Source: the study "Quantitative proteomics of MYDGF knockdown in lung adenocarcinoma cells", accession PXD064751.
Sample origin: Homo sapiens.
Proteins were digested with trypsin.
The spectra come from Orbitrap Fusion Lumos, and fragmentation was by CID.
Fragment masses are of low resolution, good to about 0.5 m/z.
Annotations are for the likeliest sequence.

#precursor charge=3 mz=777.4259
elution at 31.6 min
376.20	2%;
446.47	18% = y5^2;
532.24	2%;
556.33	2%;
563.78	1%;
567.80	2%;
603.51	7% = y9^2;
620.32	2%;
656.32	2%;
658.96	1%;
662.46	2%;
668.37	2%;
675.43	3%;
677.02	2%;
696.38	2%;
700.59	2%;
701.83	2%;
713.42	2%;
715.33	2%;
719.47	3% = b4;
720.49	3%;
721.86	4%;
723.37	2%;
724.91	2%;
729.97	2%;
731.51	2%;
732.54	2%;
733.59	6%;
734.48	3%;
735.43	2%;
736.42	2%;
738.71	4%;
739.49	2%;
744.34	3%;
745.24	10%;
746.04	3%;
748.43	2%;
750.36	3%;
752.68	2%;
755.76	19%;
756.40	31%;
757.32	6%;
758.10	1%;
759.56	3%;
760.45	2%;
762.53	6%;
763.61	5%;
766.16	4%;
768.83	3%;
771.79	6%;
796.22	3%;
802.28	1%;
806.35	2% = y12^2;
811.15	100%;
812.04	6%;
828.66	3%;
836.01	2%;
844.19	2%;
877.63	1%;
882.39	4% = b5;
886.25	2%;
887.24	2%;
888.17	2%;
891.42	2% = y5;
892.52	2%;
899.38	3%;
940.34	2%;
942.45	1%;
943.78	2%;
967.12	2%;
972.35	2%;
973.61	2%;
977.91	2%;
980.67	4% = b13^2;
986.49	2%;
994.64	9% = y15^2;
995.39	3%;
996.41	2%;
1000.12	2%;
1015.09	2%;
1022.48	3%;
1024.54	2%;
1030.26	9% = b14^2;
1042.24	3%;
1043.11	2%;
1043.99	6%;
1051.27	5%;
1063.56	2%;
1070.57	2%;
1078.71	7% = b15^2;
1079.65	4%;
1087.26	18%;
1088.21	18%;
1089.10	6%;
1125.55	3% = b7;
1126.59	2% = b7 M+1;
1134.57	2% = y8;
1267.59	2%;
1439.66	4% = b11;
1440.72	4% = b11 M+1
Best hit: (+229.16)-INVYYNEAAGN(+0.98)K(+229.16)YVPR
Certainty: 98%
Mods: a TMT 6/10/11-plex tag on the N-terminus, deamidation on N11 and a TMT 6/10/11-plex tag on K12 | Monoisotopic mass: 2329.2472 Da | Precursor error: +3.7 ppm | Backbone bonds with an ion: 9 of 15 | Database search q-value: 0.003 | Protein: Tubulin beta-2A chain (TUBB2A, Q13885) | Residues: 47-62 | Neutral mass: 2329.256 Da | Residues whose order the peaks leave open: N2-Y4, N6-E7, A9-N11, K12-Y13